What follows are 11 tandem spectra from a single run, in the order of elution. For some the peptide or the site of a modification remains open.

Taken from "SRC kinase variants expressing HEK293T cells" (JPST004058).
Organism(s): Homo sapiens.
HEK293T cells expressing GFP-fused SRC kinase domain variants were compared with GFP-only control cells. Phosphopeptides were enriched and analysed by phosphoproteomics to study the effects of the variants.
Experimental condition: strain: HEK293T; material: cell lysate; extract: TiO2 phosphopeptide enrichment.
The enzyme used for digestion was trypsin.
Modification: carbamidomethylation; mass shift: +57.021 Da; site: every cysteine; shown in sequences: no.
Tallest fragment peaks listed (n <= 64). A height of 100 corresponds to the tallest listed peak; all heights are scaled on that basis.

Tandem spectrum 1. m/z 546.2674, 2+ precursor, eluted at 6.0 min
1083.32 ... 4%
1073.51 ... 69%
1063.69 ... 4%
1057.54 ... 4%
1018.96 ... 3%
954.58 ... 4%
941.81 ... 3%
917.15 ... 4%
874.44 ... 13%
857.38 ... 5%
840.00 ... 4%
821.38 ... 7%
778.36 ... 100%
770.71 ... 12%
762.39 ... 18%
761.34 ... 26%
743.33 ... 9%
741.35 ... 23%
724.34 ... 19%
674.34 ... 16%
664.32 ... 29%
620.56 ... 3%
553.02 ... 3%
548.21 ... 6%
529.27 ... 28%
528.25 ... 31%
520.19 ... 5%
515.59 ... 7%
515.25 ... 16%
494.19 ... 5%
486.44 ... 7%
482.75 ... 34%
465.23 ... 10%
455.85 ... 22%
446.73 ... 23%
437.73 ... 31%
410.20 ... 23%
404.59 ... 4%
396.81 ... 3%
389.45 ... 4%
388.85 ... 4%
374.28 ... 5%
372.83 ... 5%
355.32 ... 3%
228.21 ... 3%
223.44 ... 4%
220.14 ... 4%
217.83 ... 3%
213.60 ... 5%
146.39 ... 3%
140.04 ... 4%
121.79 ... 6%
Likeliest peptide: EALNSCNKR
Conf.: 90%
From protein: Nucleolin (NCL, P19338) | Residues: 538-546 | Observed mass: 1090.520 Da
Assigned peaks: 664.32 (y5) | 778.36 (y6) | 515.25 (b5) | 761.34 (y6-NH3) | 874.44 (y7-NH3) | 410.20 (b4-H2O)

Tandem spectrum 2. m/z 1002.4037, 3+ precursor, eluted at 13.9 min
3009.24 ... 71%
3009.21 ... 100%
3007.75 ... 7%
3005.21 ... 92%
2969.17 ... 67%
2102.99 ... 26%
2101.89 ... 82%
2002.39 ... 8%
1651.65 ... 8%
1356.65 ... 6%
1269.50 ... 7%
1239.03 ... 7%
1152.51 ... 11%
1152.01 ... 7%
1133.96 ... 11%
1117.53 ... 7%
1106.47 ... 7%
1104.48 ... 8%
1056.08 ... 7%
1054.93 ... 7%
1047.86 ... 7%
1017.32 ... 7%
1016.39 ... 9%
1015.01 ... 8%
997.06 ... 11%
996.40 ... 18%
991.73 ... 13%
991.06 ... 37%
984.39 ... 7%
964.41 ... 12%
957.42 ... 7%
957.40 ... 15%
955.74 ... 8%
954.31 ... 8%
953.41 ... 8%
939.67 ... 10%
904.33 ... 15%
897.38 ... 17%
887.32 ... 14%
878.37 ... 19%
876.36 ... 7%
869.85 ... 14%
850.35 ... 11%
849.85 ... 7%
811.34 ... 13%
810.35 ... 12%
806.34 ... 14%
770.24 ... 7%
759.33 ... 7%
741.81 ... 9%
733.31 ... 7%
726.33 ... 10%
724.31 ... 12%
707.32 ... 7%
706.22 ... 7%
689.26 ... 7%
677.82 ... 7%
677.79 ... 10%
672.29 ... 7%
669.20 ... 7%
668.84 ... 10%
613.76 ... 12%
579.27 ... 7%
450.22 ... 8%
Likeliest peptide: S[+79.9663]SSTSSSTVTSSAGSEQQNQSSSGSESTDK
Conf.: 15%
Could also be: SSSTS[+79.9663]SSTVTSSAGSEQQNQSSSGSESTDK (confidence 15%); SSSTSS[+79.9663]STVTSSAGSEQQNQSSSGSESTDK (confidence 15%); SSSTSSS[+79.9663]TVTSSAGSEQQNQSSSGSESTDK (confidence 15%); other (confidence 40%)
Localization is not certain.
Observed mass: 3004.189 Da
Assigned peaks (top candidate): 450.22 (y4) | 579.27 (y5) | 810.35 (y8) | 897.38 (y9) | 984.39 (y10) | 613.76 (y12++) | 677.79 (y13++) | 741.81 (y14++) | 806.34 (y15++) | 849.85 (y16++) | 878.37 (y17++) | 957.40 (y19++) | 2101.89 (y21) | 904.33 (b9) | 1651.65 (b17) | 733.31 (y14-NH3++) | 869.85 (y17-NH3++) | 1152.51 (b13-H3PO4) | 996.40 (parent-H2O+++) | 3005.21 (parent) | 850.35 (y16++ iso1)

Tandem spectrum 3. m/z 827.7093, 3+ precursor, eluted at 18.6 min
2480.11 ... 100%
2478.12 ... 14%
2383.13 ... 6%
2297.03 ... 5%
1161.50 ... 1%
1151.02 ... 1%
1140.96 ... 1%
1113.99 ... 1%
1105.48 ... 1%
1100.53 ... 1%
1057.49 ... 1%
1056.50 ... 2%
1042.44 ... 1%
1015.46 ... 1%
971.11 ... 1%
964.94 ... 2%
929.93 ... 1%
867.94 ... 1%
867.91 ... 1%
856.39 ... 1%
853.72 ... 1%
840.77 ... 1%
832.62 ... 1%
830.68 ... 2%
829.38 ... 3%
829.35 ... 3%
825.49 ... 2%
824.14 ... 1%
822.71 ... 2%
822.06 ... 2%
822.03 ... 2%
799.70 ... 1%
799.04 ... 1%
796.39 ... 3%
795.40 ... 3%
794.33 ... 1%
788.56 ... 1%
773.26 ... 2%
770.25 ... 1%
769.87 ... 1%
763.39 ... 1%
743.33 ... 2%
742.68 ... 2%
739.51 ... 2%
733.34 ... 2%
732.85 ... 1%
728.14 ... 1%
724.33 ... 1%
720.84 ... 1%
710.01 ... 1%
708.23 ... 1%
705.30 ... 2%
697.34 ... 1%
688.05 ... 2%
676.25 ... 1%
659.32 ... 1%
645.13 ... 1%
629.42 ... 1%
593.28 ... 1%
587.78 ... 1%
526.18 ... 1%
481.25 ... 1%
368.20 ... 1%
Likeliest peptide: S[+79.9663]PAPVQSPRPQSQPPHSSPS[+79.9663]PR
Conf.: 15%
Could also be: SPAPVQS[+79.9663]PRPQSQPPHSSPS[+79.9663]PR (confidence 15%); S[+79.9663]PAPVQSPRPQSQPPHSS[+79.9663]PSPR (confidence 10%); SPAPVQS[+79.9663]PRPQSQPPHSS[+79.9663]PSPR (confidence 10%); other (confidence 50%)
Localization is not certain.
Observed mass: 2480.106 Da
Assigned peaks (top candidate): 867.91 (y15++) | 720.84 (b13++) | 929.93 (b17++) | 1105.48 (b20++) | 829.35 (y7-H2O) | 1100.53 (y20-NH3++) | 964.94 (b18-NH3++) | 1056.50 (b20-H3PO4++) | 822.03 (parent-NH3+++)

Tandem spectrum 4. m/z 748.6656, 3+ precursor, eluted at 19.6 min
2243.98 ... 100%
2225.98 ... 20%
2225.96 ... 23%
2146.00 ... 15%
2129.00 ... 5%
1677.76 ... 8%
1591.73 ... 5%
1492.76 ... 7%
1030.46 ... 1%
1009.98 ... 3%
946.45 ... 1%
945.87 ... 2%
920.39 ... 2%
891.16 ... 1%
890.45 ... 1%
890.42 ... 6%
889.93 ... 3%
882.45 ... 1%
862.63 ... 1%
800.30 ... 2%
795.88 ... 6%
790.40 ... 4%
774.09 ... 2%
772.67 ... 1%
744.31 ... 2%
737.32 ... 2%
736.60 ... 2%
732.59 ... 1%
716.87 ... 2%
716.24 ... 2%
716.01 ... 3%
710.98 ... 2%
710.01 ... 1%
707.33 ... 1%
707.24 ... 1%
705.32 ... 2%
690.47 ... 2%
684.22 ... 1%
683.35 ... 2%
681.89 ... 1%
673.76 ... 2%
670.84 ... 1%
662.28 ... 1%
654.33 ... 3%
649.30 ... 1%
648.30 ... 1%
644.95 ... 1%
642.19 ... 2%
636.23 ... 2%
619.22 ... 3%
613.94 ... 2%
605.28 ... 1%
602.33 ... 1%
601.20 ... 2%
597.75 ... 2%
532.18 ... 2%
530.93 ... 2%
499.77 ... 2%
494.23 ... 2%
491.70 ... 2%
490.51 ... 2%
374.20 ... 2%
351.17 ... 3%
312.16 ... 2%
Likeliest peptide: QGS[+79.9663]ITSPQANEQSVT[+79.9663]PQRR
Conf.: 40%
Could also be: QGS[+79.9663]ITSPQANEQS[+79.9663]VTPQRR (confidence 20%); other (confidence 40%)
Localization is not certain.
Observed mass: 2242.975 Da
Assigned peaks (top candidate): 795.88 (y13++) | 1677.76 (y14) | 946.45 (y16++) | 1492.76 (y13-H3PO4) | 790.40 (y14-H3PO4++) | 636.23 (b6-H2O) | 716.01 (parent-H3PO4+++) | 2243.98 (parent)

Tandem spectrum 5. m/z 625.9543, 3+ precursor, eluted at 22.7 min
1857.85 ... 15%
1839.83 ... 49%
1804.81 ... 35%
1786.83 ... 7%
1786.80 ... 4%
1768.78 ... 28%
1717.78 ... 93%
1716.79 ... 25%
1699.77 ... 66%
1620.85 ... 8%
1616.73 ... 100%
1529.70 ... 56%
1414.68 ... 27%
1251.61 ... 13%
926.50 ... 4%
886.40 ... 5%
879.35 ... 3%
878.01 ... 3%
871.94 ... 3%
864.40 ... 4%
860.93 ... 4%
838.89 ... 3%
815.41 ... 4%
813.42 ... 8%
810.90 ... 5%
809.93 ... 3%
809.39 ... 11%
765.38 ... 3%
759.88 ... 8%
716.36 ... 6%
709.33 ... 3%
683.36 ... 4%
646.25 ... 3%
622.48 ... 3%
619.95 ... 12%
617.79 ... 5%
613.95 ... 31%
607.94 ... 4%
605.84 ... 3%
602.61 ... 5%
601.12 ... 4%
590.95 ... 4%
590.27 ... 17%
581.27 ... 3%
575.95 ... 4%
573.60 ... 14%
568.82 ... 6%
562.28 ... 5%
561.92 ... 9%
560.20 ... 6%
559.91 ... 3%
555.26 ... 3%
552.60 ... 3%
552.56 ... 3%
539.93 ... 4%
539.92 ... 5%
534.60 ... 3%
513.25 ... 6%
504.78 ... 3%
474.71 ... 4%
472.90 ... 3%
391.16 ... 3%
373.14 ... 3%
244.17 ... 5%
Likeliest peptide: ASTSDYQVISDRQT[+79.9663]PK
Conf.: 85%
Could also be: ASTSDYQVIS[+79.9663]DRQTPK (confidence 15%)
Localization is not certain.
From protein: Nucleoporin NUP35 (NUP35, Q8NFH5) | Residues: 295-310 | Observed mass: 1874.841 Da
Assigned peaks (top candidate): 244.17 (y2) | 562.28 (y9++) | 1251.61 (y10) | 1414.68 (y11) | 1529.70 (y12) | 1616.73 (y13) | 1717.78 (y14) | 1804.81 (y15) | 813.42 (y7-H3PO4) | 926.50 (y8-H3PO4) | 617.79 (y10-NH3++) | 716.36 (y12-H3PO4++) | 759.88 (y13-H3PO4++) | 1699.77 (y14-H2O) | 1786.80 (y15-H2O) | 619.95 (parent-H2O+++)

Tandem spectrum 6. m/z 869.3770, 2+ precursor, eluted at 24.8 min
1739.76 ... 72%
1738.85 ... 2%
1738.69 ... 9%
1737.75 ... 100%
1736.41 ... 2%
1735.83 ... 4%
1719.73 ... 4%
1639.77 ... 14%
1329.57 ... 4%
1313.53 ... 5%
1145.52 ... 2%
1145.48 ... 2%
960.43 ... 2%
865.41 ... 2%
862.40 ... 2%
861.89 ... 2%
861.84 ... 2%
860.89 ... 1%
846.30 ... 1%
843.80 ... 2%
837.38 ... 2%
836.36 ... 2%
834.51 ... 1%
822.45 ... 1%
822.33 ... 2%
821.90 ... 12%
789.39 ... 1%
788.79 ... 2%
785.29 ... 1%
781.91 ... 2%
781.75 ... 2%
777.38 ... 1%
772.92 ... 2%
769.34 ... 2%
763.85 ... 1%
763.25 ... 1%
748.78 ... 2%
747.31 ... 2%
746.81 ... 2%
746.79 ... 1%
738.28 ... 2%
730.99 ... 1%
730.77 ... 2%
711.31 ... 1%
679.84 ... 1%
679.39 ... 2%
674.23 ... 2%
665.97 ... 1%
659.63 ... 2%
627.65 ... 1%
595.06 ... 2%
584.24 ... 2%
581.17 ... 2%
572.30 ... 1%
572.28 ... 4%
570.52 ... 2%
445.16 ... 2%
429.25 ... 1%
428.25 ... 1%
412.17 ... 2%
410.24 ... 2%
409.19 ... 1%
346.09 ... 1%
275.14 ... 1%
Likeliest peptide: LKS[+79.9663]PSQDNTDSYFR
Conf.: 90%
From protein: Ras GTPase-activating protein nGAP (RASAL2, Q9UJF2) | Residues: 661-674 | Observed mass: 1736.739 Da
Assigned peaks: 572.28 (y4) | 1145.48 (y9) | 1329.57 (y11) | 748.78 (y12++) | 409.19 (b3) | 836.36 (b7) | 763.85 (y13-H3PO4++) | 1737.75 (parent)

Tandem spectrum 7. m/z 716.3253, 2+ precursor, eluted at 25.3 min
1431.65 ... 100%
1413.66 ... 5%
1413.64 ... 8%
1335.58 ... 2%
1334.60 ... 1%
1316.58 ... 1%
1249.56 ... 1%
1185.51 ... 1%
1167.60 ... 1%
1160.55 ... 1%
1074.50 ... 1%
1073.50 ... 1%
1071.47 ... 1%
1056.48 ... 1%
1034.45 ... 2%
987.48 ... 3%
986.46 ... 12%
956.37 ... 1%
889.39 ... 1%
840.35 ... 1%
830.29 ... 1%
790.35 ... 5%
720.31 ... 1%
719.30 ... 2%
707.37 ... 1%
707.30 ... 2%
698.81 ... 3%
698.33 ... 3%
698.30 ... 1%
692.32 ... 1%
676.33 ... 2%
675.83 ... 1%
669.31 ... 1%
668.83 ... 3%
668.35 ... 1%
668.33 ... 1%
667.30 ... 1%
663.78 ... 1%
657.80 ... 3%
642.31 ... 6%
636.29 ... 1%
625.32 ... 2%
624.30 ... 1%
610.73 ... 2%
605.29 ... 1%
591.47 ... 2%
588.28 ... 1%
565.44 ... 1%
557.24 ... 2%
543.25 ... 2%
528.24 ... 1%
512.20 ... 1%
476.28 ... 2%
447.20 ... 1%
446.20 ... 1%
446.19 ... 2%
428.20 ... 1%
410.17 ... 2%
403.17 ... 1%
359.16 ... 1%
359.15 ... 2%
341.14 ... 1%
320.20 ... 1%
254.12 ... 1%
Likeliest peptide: PSSSSPVAY[+79.9663]VETK
Conf.: 90%
Observed mass: 1430.636 Da
Assigned peaks: 476.28 (y4) | 719.30 (y5) | 790.35 (y6) | 889.39 (y7) | 986.46 (y8) | 1073.50 (y9) | 1334.60 (y12) | 359.15 (b4) | 446.19 (b5) | 543.25 (b6) | 642.31 (b7) | 956.37 (b9) | 1056.48 (y9-NH3) | 528.24 (y9-H2O++) | 1316.58 (y12-H2O) | 624.30 (b7-H2O) | 1431.65 (parent)

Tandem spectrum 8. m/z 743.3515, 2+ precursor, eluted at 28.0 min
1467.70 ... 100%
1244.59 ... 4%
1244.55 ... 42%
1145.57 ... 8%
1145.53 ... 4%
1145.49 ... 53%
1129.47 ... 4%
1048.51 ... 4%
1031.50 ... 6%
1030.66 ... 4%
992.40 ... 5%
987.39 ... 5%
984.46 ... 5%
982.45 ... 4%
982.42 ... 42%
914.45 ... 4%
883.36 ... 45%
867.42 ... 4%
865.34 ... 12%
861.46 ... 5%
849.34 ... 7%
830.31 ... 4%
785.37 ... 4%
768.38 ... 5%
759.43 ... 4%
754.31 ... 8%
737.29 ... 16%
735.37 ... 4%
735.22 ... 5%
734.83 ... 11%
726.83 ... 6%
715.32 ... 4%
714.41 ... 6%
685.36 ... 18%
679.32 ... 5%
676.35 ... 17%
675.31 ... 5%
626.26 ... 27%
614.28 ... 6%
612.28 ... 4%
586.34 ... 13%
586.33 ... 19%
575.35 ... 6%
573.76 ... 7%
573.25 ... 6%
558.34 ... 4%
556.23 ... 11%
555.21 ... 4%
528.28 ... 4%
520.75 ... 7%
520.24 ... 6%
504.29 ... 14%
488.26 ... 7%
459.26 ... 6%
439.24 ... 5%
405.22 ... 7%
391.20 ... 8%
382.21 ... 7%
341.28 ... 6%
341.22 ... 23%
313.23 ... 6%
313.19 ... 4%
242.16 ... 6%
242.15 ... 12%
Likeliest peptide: QLVYVEQAGSS[+79.9663]PK
Conf.: 90%
Could also be: QLVYVEQAGS[+79.9663]SPK (confidence 10%)
Localization is not certain.
From protein: Rho GTPase-activating protein 39 (ARHGAP39, Q9C0H5) | Residues: 397-409 | Observed mass: 1484.688 Da
Assigned peaks (top candidate): 555.21 (y5) | 626.26 (y6) | 754.31 (y7) | 883.36 (y8) | 982.42 (y9) | 1145.49 (y10) | 573.25 (y10++) | 1244.55 (y11) | 679.32 (y12++) | 242.15 (b2) | 341.22 (b3) | 504.29 (b4) | 313.19 (y3-H3PO4) | 528.28 (y6-H3PO4) | 737.29 (y7-NH3) | 785.37 (y8-H3PO4) | 865.34 (y8-H2O) | 614.28 (y11-NH3++) | 586.33 (b5-NH3) | 914.45 (b8-NH3) | 313.23 (a3) | 734.83 (parent-NH3++) | 520.24 (int(YVEQ))

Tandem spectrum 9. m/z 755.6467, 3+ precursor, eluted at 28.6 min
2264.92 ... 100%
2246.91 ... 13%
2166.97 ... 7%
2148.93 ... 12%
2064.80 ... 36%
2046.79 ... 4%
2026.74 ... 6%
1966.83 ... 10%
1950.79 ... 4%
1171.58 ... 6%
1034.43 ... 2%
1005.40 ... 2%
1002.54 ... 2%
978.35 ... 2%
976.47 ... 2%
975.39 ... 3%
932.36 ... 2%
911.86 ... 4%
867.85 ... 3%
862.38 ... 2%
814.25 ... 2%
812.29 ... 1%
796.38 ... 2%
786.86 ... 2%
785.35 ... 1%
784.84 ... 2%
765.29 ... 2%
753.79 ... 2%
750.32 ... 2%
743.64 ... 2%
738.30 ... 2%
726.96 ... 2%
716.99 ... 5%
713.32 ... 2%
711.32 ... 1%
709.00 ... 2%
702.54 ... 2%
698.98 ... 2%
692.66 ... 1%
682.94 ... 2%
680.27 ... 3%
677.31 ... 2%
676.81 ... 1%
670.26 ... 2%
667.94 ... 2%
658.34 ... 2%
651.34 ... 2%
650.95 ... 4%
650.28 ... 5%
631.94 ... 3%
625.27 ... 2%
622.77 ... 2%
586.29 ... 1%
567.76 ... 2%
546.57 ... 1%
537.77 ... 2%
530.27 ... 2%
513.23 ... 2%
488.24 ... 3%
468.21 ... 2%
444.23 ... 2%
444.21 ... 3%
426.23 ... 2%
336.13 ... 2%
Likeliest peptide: SLGGESS[+79.9663]GGTT[+79.9663]PVGSFHTEAAR
Conf.: 65%
Could also be: SLGGES[+79.9663]SGGTT[+79.9663]PVGSFHTEAAR (confidence 15%); SLGGESSGGT[+79.9663]T[+79.9663]PVGSFHTEAAR (confidence 5%); other (confidence 15%)
Localization is not certain.
From protein: Rho guanine nucleotide exchange factor 11 (ARHGEF11, O15085) | Residues: 1452-1473 | Observed mass: 2263.918 Da
Assigned peaks (top candidate): 488.24 (y9++) | 537.77 (y10++) | 1171.58 (y11) | 586.29 (y11++) | 676.81 (y12++) | 867.85 (y16++) | 1950.79 (y18) | 2064.80 (y20) | 444.21 (b5) | 812.29 (b9) | 862.38 (y17-H3PO4++) | 1966.83 (y20-H3PO4) | 2046.79 (y20-H2O) | 513.23 (b6-H2O) | 2264.92 (parent) | 677.31 (y12++ iso1)

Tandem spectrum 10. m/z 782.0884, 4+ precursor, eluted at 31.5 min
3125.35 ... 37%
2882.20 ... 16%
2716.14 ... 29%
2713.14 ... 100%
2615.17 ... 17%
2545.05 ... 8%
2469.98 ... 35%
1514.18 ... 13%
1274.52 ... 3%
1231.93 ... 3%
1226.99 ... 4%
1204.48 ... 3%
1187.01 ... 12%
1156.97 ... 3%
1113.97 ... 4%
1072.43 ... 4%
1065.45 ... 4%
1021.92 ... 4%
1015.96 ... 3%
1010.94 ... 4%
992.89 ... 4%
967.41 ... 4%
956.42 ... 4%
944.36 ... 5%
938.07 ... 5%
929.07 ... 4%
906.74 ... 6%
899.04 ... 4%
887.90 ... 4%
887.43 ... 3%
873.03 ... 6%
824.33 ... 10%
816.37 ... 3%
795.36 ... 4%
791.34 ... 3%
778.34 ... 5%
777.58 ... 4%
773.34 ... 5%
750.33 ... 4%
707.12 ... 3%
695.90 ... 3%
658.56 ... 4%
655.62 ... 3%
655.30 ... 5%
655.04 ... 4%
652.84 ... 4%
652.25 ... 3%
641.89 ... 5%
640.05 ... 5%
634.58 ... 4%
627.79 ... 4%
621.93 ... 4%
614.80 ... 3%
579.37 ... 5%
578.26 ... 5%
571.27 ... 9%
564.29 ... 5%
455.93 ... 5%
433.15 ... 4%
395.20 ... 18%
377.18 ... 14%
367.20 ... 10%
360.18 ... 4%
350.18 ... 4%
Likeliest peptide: EPSVPASCAVSATYERS[+79.9663]PS[+79.9663]PAHLPDDPK
Conf.: 35%
Could also be: EPSVPASCAVS[+79.9663]ATYERSPS[+79.9663]PAHLPDDPK (confidence 15%); EPSVPASCAVSATY[+79.9663]ERSPS[+79.9663]PAHLPDDPK (confidence 10%); EPSVPASCAVSATY[+79.9663]ERS[+79.9663]PSPAHLPDDPK (confidence 5%); other (confidence 35%)
Localization is not certain.
Observed mass: 3124.324 Da
Assigned peaks (top candidate): 571.27 (y5) | 1113.97 (y19++) | 2545.05 (y22) | 2713.14 (y24) | 938.07 (y25+++) | 2882.20 (b26) | 2615.17 (y24-H3PO4) | 395.20 (b4-H2O) | 887.90 (b17-H3PO4++) | 777.58 (parent-H2O++++) | 3125.35 (parent)

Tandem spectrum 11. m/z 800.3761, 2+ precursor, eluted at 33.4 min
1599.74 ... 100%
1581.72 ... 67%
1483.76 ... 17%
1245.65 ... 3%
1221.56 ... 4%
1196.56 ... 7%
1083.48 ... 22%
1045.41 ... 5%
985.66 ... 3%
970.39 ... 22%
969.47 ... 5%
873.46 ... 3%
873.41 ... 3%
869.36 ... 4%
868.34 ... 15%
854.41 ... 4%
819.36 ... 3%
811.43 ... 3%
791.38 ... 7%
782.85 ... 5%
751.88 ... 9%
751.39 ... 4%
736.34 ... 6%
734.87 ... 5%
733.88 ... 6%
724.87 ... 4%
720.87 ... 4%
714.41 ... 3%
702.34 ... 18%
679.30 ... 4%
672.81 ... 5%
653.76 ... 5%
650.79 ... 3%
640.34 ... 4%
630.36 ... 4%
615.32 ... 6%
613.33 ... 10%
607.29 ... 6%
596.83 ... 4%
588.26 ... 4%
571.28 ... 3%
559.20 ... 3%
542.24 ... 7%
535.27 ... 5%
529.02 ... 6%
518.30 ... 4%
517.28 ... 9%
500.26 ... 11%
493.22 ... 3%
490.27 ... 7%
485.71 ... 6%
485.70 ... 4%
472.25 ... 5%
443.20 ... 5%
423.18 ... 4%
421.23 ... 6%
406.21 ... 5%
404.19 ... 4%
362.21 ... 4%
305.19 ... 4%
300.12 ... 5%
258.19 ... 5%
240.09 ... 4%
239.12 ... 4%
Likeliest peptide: QQFILTS[+79.9663]PDGAGTGK
Conf.: 70%
Could also be: QQFILT[+79.9663]SPDGAGTGK (confidence 25%)
Localization is not certain.
From protein: Nuclear receptor subfamily 2 group C member 2 (NR2C2, P49116) | Residues: 49-63 | Observed mass: 1598.738 Da
Assigned peaks (top candidate): 305.19 (y3) | 362.21 (y4) | 490.27 (y6) | 702.34 (y8) | 970.39 (y10) | 485.70 (y10++) | 1083.48 (y11) | 542.24 (y11++) | 1196.56 (y12) | 736.34 (y14++) | 404.19 (b3) | 517.28 (b4) | 630.36 (b5) | 472.25 (y6-H2O) | 588.26 (y7-NH3) | 1245.65 (y13-H3PO4) | 239.12 (b2-H2O) | 240.09 (b2-NH3) | 500.26 (b4-NH3) | 613.33 (b5-NH3) | 751.39 (parent-H3PO4++) | 791.38 (parent-H2O++) | 1599.74 (parent)